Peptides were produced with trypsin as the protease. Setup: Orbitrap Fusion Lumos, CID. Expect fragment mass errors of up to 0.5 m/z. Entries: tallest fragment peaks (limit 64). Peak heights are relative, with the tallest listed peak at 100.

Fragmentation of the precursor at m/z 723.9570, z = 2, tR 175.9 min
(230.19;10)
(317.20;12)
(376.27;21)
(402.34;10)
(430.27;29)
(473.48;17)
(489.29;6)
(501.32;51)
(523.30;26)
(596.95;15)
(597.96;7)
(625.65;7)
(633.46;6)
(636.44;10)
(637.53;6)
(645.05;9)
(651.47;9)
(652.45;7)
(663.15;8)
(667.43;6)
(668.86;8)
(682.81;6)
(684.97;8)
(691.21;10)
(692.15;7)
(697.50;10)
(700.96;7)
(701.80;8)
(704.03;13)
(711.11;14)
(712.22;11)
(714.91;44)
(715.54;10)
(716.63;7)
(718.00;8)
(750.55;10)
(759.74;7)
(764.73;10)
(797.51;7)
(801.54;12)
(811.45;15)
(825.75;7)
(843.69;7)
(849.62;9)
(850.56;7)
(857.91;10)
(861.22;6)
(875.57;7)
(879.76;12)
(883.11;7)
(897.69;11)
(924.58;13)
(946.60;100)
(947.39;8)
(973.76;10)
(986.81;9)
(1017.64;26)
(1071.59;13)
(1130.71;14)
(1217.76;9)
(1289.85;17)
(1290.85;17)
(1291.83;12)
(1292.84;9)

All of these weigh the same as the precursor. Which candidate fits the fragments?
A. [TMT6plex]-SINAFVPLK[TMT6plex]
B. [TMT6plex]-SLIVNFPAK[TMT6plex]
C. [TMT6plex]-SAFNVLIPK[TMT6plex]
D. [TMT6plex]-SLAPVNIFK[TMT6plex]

Best fit: D
Matched b and y ions by option: 8 for A, 7 for B, 6 for C and 17 for D.

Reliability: 0.99
Annotated peaks:
376.27: y1+
523.30: y2+
636.44: y3+
750.55: y4+
849.62: y5+
946.60: y6+
1017.64: y7+
1130.71: y8+
317.20: b1+
430.27: b2+
501.32: b3+
697.50: b5+
811.45: b6+
924.58: b7+
1071.59: b8+
402.34: a2+
714.91: prec-H2O++